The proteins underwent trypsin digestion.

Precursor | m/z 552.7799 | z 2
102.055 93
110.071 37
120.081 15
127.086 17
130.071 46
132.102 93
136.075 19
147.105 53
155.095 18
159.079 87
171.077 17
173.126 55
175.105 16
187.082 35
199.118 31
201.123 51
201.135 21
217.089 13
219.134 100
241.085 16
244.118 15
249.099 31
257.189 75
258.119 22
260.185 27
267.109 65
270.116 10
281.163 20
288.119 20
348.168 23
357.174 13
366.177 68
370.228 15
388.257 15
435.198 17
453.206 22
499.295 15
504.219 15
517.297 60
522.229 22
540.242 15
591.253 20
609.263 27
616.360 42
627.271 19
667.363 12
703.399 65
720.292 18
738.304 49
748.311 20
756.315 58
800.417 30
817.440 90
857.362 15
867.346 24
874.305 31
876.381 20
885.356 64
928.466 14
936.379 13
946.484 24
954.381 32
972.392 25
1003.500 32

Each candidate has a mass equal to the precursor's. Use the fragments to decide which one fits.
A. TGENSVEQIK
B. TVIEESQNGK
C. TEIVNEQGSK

A: TGENSVEQIK.

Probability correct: 99%
Fragment annotation:
102.06 → Imm-E
159.08 → b2
288.12 → b3
357.17 → int VEQ
388.26 → y3
499.30 → y4-H2O
517.30 → y4
616.36 → y5
703.40 → y6
800.42 → y7-NH3
817.44 → y7
928.47 → y8-H2O
946.48 → y8
1003.50 → y9